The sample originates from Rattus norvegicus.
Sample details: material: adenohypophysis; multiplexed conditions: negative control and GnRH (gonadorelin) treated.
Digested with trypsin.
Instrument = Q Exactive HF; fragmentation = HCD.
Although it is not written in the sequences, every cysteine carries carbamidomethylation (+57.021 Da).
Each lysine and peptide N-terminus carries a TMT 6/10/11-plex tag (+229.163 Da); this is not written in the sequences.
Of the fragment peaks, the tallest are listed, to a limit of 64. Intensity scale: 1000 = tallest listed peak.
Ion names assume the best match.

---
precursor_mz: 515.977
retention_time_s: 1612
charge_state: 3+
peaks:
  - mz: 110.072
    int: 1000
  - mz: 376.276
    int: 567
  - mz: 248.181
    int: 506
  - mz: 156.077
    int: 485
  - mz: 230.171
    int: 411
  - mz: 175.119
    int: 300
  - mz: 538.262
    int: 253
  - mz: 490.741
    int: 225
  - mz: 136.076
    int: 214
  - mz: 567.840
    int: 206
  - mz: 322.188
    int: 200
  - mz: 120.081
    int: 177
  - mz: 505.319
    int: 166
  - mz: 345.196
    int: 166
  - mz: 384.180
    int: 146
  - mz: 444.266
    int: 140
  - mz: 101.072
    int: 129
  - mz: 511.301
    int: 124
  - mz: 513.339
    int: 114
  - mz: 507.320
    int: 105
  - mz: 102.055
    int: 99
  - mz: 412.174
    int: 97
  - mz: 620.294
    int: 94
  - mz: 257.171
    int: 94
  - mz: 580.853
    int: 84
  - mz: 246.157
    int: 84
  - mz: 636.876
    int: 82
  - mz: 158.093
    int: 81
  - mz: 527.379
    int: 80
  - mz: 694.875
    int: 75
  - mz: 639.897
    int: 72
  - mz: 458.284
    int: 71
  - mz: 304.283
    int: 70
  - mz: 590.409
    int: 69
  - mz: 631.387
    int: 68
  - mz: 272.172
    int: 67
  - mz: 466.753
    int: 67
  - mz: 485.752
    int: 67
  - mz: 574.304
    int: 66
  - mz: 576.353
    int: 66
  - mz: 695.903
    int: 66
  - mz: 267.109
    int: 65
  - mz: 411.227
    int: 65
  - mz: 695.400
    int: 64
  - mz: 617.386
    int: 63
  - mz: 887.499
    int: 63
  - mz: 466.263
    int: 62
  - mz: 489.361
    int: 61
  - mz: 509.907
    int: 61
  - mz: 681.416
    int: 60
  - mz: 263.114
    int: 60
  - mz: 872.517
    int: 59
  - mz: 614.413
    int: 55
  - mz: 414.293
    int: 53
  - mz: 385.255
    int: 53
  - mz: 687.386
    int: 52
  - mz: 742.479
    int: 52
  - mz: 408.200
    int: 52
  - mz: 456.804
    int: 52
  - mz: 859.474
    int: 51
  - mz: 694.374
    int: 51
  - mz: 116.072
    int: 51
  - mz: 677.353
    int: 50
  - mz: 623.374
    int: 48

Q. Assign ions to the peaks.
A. {"y1 +K": 376.276, "y2 +H": 513.339, "y2(2+)": 257.171, "y5(2+) +QYQ": 466.753, "y8(2+) +LIS": 623.374, "b2 +AL": 414.293, "b3 +I": 527.379, "b4 +S": 614.413, "b5 +Q": 742.479, "imm. Q": 101.072, "imm. H": 110.072, "imm. Y": 136.076, "intact tag": 230.171}

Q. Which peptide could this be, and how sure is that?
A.
* ALISQYQHK 0.95

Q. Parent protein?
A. Dedicator of cyto-kinesis 3 (Dock3, F1M4N6), residues 1523 to 1531.

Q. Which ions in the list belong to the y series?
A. y1, y2, y5 and y8.

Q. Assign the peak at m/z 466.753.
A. mz=466.753; ion=y5(2+); description=the last 5 residues (QYQHK), charge 2+